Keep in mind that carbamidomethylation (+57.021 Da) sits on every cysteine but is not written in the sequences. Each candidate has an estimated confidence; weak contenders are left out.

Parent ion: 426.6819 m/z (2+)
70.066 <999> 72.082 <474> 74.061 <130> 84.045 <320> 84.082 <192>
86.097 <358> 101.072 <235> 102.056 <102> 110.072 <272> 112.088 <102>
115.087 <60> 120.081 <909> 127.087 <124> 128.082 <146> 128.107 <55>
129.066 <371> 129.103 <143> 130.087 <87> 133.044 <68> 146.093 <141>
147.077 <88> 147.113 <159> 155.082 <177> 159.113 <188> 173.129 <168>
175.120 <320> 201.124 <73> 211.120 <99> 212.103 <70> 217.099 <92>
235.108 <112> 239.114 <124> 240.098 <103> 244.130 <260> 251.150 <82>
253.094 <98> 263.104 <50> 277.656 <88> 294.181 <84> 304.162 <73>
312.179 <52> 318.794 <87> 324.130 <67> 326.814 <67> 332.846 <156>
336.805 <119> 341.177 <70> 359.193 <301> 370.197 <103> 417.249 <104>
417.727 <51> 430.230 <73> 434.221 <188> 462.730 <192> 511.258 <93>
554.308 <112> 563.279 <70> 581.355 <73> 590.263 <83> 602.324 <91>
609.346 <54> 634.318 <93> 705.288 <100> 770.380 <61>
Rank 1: FDCAPDK (98%)
Modified residues: only the fixed ones; Elemental formula: C36H53N9O13S; Calculated mass: 851.3484 Da; Precursor mass error: +1.0 ppm; Explained intensity: 34%; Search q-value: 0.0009; From protein: Lysosomal alpha-glucosidase (GAA, P10253); Position in protein: 90-96; Species: Homo sapiens; Precursor neutral mass: 851.349 Da; Order not fixed by the main ion series: P5-D6
Matched peaks:
  70.066 P immonium
  84.082 K-NH3 immonium
  120.081 F immonium
  129.103 y1-H2O
  130.087 y1-NH3
  133.044 C(cam) immonium
  147.113 y1
  235.108 a2
  244.130 y2-H2O
  263.104 b2
  359.193 y3
  430.230 y4
  590.263 y5
  705.288 y6

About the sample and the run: The sample was taken from Homo sapiens. Recorded for this sample: time: 7 h; method: label-free. Proteins were proteolysed with trypsin. Dissociation method: HCD.